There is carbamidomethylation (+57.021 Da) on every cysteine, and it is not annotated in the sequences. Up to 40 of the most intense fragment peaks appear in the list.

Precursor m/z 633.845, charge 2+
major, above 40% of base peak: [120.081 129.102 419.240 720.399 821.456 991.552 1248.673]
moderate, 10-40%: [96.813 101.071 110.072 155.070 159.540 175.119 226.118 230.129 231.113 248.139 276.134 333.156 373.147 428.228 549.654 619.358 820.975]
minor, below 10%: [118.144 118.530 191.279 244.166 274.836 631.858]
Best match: QFGLTTSIPFR (high)
PTMs: none
Formula: C59H91N15O16
Theoretical neutral mass: 1265.6768 Da
Intensity explained: 55%
Backbone bonds with an ion: 7 of 10
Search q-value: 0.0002
Taxon: Homo sapiens
Neutral mass: 1265.675 Da
Marked peaks:
m/z 175.119: y(1)+
m/z 419.240: y(3)+
m/z 619.358: y(5)+
m/z 720.399: y(6)+
m/z 821.456: y(7)+
m/z 991.552: y(9)+
m/z 276.134: b(2)+
m/z 333.156: b(3)+
m/z 428.228: b(4)-H2O+
m/z 101.071: a(1)+
m/z 248.139: a(2)+
m/z 120.081: imm F

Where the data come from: The biological source of the sample is Homo sapiens. CSF 50 ul, RapigestSF denaturation, DTT reduction, IAM alkylation, overnight trypsin digestion, desalting; nanoLC (EASY-nLC 1000) Q Exactive Plus, 120 min gradient, DDA HCD. The sample: material: cerebrospinal fluid. Proteolytic enzyme: trypsin. Fragments with a clear isotope pattern were recalculated as singly charged ions.